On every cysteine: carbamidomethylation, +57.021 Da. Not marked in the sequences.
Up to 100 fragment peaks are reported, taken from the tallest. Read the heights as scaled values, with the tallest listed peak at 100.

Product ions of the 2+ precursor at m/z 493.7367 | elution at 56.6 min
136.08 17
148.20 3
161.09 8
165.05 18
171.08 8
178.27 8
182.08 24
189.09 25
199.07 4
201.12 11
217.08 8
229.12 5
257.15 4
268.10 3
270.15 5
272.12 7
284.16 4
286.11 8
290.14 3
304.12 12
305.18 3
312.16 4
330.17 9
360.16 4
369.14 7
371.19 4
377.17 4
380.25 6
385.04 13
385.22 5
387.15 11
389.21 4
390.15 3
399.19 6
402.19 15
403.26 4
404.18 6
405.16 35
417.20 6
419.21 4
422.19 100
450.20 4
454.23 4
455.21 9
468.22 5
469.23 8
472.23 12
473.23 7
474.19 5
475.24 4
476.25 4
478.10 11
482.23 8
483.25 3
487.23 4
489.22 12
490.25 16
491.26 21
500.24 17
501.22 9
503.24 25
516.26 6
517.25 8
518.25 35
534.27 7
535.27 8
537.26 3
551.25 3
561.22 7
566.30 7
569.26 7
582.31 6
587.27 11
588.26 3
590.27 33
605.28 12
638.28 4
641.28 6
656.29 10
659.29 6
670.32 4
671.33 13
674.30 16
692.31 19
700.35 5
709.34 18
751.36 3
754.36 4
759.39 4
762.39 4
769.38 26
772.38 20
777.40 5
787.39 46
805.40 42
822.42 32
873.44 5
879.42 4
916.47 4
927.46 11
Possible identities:
1. TSTDISSLY 0.99
Formula: C42H67N9O18
Theoretical neutral mass: 985.4604 Da
Intensity explained: 56%
Stretches of unproven order: T1-S2
Assigned peaks:
  136.08 imm(Y)
  161.09 a(2)
  171.08 b(2)-H2O
  182.08 y(1)
  189.09 b(2)
  199.07 int. TD-H2O
  201.12 int. IS
  217.08 int. TD
  229.12 int. DI
  272.12 b(3)-H2O
  286.11 int. STD-H2O
  290.14 b(3)
  304.12 int. STD
  312.16 int. TDI-H2O
  330.17 int. TDI
  377.17 a(4)
  387.15 b(4)-H2O
  405.16 b(4)
  417.20 int. STDI
  422.19 c(4)
  469.23 y(4)
  490.25 a(5)
  500.24 b(5)-H2O
  518.25 b(5)
  534.27 c(5)-H
  535.27 c(5)
  566.30 z(5)
  582.31 y(5)
  587.27 b(6)-H2O
  605.28 b(6)
  674.30 b(7)-H2O
  692.31 b(7)
  709.34 c(7)
  777.40 a(8)
  787.39 b(8)-H2O
  805.40 b(8)
  822.42 c(8)

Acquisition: The sample was sourced from Homo sapiens. No protease step here; the peptides were measured undigested. Instrument and fragmentation method: Orbitrap Fusion Lumos, EThcD.